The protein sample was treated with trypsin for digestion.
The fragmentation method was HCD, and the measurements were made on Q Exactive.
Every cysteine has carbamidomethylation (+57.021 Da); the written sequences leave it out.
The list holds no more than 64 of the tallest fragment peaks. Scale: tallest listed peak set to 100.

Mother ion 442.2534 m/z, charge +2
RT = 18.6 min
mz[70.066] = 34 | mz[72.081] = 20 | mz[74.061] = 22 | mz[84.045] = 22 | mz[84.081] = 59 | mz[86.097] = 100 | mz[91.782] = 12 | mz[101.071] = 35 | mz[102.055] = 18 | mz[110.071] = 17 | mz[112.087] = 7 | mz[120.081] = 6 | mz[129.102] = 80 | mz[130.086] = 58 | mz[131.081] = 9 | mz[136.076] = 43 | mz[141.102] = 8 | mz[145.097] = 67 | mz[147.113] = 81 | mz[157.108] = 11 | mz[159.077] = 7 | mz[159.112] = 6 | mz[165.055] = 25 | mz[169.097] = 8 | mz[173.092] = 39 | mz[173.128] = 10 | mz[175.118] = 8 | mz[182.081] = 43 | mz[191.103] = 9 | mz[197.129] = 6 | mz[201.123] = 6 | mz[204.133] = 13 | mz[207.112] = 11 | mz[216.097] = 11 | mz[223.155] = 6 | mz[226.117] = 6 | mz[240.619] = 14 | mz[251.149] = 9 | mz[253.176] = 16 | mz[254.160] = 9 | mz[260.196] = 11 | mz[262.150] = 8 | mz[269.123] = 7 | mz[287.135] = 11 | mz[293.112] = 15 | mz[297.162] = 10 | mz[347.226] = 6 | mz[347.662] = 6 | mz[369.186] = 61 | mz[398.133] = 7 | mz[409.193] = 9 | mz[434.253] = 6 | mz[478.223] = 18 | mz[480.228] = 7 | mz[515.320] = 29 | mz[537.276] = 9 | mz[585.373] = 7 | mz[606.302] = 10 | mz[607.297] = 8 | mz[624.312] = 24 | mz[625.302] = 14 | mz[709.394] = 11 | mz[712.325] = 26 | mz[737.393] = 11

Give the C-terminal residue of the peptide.
Residue: lysine (K).

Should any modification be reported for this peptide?
Negative.

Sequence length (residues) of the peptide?
A total of 8 residues.

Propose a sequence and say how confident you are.
RPDPASLK
Chance of being right: 99%

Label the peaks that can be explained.
P immonium = 70.066 | K-NH3 immonium = 84.081 | L/I immonium = 86.097 | R-NH3 immonium = 112.087 | y1-H2O = 129.102 | y1-NH3 = 130.086 | y1 = 147.113 | y4-NH3(2+) = 201.123 | b2 = 254.160 | y2 = 260.196 | y3 = 347.226 | b3 = 369.186 | y5 = 515.320 | b5 = 537.276 | b6-H2O = 606.302 | b6 = 624.312 | y7-H2O = 709.394 | b7 = 737.393

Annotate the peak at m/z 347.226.
The ion y3 accounts for m/z 347.226: the last 3 residues (SLK), charge 1+.

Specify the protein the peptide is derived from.
Anamorsin (Ciapin1, Q8WTY4), residues 224 to 231.

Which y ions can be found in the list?
y1, y2, y3 and y5.